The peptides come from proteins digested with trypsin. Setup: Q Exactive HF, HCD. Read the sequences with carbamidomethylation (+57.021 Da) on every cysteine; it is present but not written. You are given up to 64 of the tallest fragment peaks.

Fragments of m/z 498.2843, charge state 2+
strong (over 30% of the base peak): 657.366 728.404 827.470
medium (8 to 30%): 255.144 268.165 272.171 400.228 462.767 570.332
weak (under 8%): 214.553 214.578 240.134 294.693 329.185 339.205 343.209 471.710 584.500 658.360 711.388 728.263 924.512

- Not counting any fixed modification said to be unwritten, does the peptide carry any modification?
  Yes - acetylation on K6.

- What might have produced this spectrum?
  {"APVASK(ac)GAPR": 0.99}

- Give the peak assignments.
  y2-NH3 = 255.144, b3 = 268.165, y2 = 272.171, y6++ = 329.185, b4 = 339.205, y3 = 343.209, y4 = 400.228, y9++ = 462.767, y5 = 570.332, y6 = 657.366, y7-NH3 = 711.388, y7 = 728.404, y8 = 827.470, y9 = 924.512

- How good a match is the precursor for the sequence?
  Error -1.9 ppm vs. calculated m/z 498.2853.

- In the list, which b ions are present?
  b3 and b4.

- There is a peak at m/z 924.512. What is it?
  Peak at m/z 924.512, assigned y9: the last 9 residues (PVASKGAPR), charge 1+.